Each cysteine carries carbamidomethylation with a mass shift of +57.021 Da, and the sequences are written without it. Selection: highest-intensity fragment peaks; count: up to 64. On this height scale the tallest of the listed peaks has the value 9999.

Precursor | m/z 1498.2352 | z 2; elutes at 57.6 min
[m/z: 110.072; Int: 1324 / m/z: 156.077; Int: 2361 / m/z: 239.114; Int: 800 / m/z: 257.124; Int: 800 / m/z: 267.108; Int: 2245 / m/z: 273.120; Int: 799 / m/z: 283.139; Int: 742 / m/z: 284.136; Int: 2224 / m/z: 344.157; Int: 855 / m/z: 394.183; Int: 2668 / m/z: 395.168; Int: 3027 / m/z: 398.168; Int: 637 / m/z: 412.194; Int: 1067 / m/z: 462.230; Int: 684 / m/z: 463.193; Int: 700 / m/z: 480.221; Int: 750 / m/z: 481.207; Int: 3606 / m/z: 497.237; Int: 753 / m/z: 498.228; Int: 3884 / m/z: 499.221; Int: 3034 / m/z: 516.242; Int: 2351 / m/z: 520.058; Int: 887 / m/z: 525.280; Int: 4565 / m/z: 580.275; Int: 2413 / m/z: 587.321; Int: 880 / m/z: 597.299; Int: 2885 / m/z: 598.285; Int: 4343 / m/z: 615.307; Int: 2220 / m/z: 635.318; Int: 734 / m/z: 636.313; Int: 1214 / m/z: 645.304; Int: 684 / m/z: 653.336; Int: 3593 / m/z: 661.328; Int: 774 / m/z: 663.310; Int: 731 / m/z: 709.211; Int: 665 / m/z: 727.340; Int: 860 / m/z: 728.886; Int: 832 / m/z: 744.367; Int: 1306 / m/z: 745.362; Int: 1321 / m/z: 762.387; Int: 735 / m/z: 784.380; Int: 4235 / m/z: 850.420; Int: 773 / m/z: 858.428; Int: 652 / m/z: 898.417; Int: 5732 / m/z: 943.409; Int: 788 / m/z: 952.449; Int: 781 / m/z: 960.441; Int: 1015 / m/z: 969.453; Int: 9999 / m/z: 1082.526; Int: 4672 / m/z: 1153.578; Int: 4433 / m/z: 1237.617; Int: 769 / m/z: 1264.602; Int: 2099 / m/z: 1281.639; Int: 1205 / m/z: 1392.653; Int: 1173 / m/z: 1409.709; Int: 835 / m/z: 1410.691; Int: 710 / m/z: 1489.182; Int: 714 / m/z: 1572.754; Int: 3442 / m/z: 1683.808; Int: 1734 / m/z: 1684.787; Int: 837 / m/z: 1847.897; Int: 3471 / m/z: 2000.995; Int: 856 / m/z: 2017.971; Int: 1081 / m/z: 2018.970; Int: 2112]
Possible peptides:
1) TNGATAVFNTGIFQYQQALANMQLQQH picked at isotope +1 (probable, 90%)
Mods: none | Molecular formula: C131H200N38O41S | Cleavages seen: 19 of 26 | Order taken from the database: T1-G3, T5-A6, N9-T10, G11-I12, F13-Q14, A18-L19
Explained peaks: [(110.072, "imm. H"), (156.077, "y1"), (257.124, "int(QQ)"), (267.108, "y2-NH3"), (273.120, "b3"), (284.136, "y2"), (344.157, "b4"), (394.183, "y3-H2O"), (395.168, "y3-NH3"), (412.194, "y3"), (498.228, "b6-H2O"), (499.221, "b6-NH3"), (516.242, "b6"), (525.280, "y4"), (597.299, "b7-H2O"), (598.285, "b7-NH3"), (615.307, "b7"), (636.313, "y5-NH3"), (653.336, "y5"), (744.367, "b8-H2O"), (745.362, "b8-NH3"), (762.387, "b8"), (784.380, "y6"), (898.417, "y7"), (960.441, "b10-NH3"), (969.453, "y8"), (1153.578, "y10"), (1264.602, "y11-NH3"), (1281.639, "y11"), (1392.653, "y12-NH3"), (1409.709, "y12"), (1572.754, "y13"), (1683.808, "y14-NH3"), (1847.897, "y15"), (2017.971, "y17"), (2018.970, "y17 M+1")]

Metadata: Sample source (organism): Homo sapiens. Ions fragmented via HCD.